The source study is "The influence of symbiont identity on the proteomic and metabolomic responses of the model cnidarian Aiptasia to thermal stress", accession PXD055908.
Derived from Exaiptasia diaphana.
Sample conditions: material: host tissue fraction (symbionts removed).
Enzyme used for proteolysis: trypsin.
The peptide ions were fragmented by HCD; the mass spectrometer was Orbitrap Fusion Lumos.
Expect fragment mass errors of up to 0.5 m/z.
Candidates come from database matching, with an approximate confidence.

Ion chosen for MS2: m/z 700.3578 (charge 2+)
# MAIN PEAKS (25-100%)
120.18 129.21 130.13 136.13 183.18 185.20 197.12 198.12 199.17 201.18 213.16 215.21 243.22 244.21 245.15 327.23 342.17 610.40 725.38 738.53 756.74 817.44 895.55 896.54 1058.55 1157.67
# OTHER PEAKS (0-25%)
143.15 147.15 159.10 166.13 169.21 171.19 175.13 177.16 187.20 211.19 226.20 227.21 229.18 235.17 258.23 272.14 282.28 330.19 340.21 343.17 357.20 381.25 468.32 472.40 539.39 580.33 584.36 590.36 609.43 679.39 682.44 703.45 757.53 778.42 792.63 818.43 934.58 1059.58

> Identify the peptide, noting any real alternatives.
IEVYGIDAASFSK
Conf.: confident, 99%

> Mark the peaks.
120.18 immonium F
129.21 y1-H2O
136.13 immonium Y
147.15 y1
215.21 a2
243.22 b2
342.17 b3
381.25 y3
468.32 y4
539.39 y5
610.40 y6
725.38 y7
895.55 y9
896.54 y9 isotope
1058.55 y10
1059.58 y10 isotope
1157.67 y11

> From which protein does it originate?
guanylate kinase (A0A913WRY5), residues 865 to 877 (shared; other genes: 6).

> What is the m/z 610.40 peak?
m/z 610.40 is due to y6, that is, the last 6 residues (AASFSK), charge 1+.

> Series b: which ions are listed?
b2 and b3.

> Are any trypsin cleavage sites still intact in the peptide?
Missed cleavages: none.